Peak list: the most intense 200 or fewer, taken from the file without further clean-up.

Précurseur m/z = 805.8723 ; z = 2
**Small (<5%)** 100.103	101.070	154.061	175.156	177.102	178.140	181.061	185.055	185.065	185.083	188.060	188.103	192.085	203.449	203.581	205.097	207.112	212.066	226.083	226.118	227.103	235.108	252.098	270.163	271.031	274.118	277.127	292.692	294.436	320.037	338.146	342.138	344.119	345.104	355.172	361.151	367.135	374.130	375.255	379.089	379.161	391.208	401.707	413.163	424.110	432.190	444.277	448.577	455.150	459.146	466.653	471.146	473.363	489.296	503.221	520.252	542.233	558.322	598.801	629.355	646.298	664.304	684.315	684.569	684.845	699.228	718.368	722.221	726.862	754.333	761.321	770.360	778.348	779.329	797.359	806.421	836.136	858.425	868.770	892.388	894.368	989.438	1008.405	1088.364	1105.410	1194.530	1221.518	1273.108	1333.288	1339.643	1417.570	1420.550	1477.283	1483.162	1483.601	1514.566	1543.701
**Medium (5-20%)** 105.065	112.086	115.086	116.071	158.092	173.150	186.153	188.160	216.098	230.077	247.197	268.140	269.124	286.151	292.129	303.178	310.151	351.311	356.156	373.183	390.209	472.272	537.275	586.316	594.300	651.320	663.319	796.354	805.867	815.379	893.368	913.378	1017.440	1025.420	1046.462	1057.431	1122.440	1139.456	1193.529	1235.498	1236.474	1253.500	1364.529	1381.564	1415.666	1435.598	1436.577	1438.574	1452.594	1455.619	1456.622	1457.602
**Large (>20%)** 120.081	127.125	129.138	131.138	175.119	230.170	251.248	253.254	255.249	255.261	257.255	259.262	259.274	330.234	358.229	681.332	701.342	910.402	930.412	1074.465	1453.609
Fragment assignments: y1+ = 175.119 | y2+ = 303.178 | y3+ = 390.209 | y4+ = 537.275 | y5+ = 594.300 | y6+ = 681.332 | y7+ = 796.354 | y8+ = 910.402 | y9+ = 1025.420 | y10+ = 1139.456 | y11+ = 1253.500 | b1+ = 358.229 | b2+ = 472.272 | b3+ = 586.316 | b4+ = 701.342 | b5+ = 815.379 | b6+ = 930.412 | b7+ = 1017.440 | b8+ = 1074.465 | b9+ = 1221.518 | y1-NH3+ = 158.092 | y2-NH3+ = 286.151 | y3-NH3+ = 373.183 | y4-NH3+ = 520.252 | y6-H2O+ = 663.319 | y6-NH3+ = 664.304 | y7-H2O+ = 778.348 | y7-NH3+ = 779.329 | y8-H2O+ = 892.388 | y8-NH3+ = 893.368 | y9-NH3+ = 1008.405 | y10-NH3+ = 1122.440 | y11-H2O+ = 1235.498 | y11-NH3+ = 1236.474 | b4-NH3+ = 684.315 | b6-NH3+ = 913.378 | b8-NH3+ = 1057.431 | a1+ = 330.234 | a2+ = 444.277 | a3+ = 558.322 | parent++ = 805.867 | internal SGF-H2O = 274.118 | internal SGF = 292.129 | internal NND = 344.119 | internal DND = 345.104 | internal NDSG = 374.130 | internal SGFS = 379.161 | internal NDND = 459.146 | Q immonium = 101.070 | R-NH3 immonium = 112.086 | F immonium = 120.081 | intact tag = 230.170 | reporter ion = 127.125 | reporter ion = 129.138 | reporter ion = 131.138 | y7+ isotope = 797.359 | y8-NH3+ isotope = 894.368
First choice: [TMT6plex]-QNNDNDSGFSQR, probability 99%
Intensity explained: 47%
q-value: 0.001
Protein: OCIA domain-containing protein (MGAL_10B036504, A0A8B6FMU0)
Protein positions: 154-165
Species: Mytilus galloprovincialis
Observed mass: 1609.730 Da

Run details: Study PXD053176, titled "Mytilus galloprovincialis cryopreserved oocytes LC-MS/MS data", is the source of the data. Organism of origin: Mytilus galloprovincialis. Sample details: material: oocytes; multiplexed conditions: seawater control, DMSO 1.5 M, ethylene glycol 1.5 M, each cryoprotectant with flash freezing or monitored slow freezing; fraction: 1. The peptides come from proteins digested with trypsin. Recorded on LTQ Orbitrap Elite.